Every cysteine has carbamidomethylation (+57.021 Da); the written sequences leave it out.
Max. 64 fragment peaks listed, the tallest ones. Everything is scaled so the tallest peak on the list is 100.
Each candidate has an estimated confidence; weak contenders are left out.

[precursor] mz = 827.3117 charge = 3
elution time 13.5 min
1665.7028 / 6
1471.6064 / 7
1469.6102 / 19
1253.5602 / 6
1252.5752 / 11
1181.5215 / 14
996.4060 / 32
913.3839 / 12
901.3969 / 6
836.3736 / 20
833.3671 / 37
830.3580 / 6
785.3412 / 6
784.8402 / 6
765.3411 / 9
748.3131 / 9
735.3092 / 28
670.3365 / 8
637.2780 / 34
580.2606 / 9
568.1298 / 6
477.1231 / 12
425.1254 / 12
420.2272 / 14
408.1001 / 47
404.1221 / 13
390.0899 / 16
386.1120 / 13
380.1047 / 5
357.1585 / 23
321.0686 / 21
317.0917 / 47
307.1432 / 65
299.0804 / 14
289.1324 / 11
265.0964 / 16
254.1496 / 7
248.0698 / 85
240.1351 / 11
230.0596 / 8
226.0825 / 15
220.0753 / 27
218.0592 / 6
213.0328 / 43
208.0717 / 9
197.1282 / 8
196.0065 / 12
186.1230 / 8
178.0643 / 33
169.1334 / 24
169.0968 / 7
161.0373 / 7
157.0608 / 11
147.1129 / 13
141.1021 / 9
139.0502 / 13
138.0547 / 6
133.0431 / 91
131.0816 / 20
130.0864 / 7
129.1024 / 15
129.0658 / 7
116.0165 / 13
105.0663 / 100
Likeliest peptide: SCCSCCPVGCAKCAQGCICKG [0.85]
PTMs: only the fixed ones
Chemical formula: C91H154N32O33S8
Mass error: +0.4 ppm
Share of listed intensity explained: 40%
Bond coverage: 8 of 20
Neutral mass: 2478.913 Da
Order not shown by the fragments: S1-C2, S4-C5, G9-A11, K12-G16, C17-G21
Ion assignments:
1665.7028 / 6 <unknown>
1471.6064 / 7 <unknown>
1469.6102 / 19 <y13>
1253.5602 / 6 <unknown>
1252.5752 / 11 <unknown>
1181.5215 / 14 <y10>
996.4060 / 32 <unknown>
913.3839 / 12 <y16²⁺>
901.3969 / 6 <unknown>
836.3736 / 20 <unknown>
833.3671 / 37 <y15²⁺>
830.3580 / 6 <unknown>
785.3412 / 6 <y14²⁺ 13C>
784.8402 / 6 <y14²⁺>
765.3411 / 9 <unknown>
748.3131 / 9 <unknown>
735.3092 / 28 <y13²⁺>
670.3365 / 8 <unknown>
637.2780 / 34 <y5>
580.2606 / 9 <unknown>
568.1298 / 6 <internal CCSC>
477.1231 / 12 <b4-H2O>
425.1254 / 12 <unknown>
420.2272 / 14 <unknown>
408.1001 / 47 <b3>
404.1221 / 13 <unknown>
390.0899 / 16 <b3-H2O>
386.1120 / 13 <unknown>
380.1047 / 5 <a3>
357.1585 / 23 <internal CPV>
321.0686 / 21 <unknown>
317.0917 / 47 <unknown>
307.1432 / 65 <unknown>
299.0804 / 14 <unknown>
289.1324 / 11 <unknown>
265.0964 / 16 <unknown>
254.1496 / 7 <internal PVG>
248.0698 / 85 <b2>
240.1351 / 11 <unknown>
230.0596 / 8 <b2-H2O>
226.0825 / 15 <unknown>
220.0753 / 27 <a2>
218.0592 / 6 <unknown>
213.0328 / 43 <unknown>
208.0717 / 9 <unknown>
197.1282 / 8 <unknown>
196.0065 / 12 <unknown>
186.1230 / 8 <y2-H2O>
178.0643 / 33 <unknown>
169.1334 / 24 <unknown>
169.0968 / 7 <unknown>
161.0373 / 7 <unknown>
157.0608 / 11 <unknown>
147.1129 / 13 <unknown>
141.1021 / 9 <unknown>
139.0502 / 13 <unknown>
138.0547 / 6 <unknown>
133.0431 / 91 <imm C(cam)>
131.0816 / 20 <unknown>
130.0864 / 7 <unknown>
129.1024 / 15 <unknown>
129.0658 / 7 <unknown>
116.0165 / 13 <unknown>
105.0663 / 100 <unknown>

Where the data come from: Organism: Homo sapiens. Experimental condition: strain: normal human dermal fibroblasts; material: cells; treatment: interleukin-1beta + dexamethasone; extract: cytoplasmic proteins; method: shotgun proteomics, Q Exactive. MS/MS fragmentation: HCD.